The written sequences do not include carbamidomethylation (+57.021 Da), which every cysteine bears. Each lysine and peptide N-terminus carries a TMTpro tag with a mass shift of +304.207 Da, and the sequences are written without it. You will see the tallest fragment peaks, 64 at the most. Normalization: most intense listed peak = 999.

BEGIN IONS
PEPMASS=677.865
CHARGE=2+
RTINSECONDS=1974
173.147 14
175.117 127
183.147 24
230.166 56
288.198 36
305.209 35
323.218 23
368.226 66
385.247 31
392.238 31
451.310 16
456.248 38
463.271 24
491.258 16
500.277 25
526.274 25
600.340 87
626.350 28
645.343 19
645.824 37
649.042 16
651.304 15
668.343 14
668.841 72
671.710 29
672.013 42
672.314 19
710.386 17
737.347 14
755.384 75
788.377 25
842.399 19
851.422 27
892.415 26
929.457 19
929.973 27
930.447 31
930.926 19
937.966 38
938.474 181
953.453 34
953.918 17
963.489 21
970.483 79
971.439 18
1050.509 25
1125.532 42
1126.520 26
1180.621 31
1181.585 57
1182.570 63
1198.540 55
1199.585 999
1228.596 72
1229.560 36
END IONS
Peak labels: y1 (175.12), y2 (288.20), y5 (600.34), y8 (963.49), b3 (626.35), b4 (755.38), b6 (970.48), b8 (1180.62), y3-NH3 (368.23), b6-NH3 (953.45), b7-NH3 (1050.51)
First choice: SAYESQPIR, 99%
Modified residues: only the fixed ones; Calculated monoisotopic mass: 1353.7213 Da; Matched intensity: 20%; Bond coverage: 6 of 8; Protein match: Small ribosomal subunit protein mS39 (PTCD3, Q96EY7); Taxon: Homo sapiens

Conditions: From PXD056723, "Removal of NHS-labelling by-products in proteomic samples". Organisms in this study: Homo sapiens and Bos taurus. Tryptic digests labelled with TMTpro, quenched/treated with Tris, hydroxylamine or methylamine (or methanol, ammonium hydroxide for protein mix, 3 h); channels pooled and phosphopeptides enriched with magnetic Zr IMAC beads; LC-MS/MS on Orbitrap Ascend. Sample details: strain: Expi293; material: cell line tryptic peptides; treatment: Tris quench. The proteins had been digested by trypsin. MS2 spectra: HCD, acquired on Orbitrap Ascend.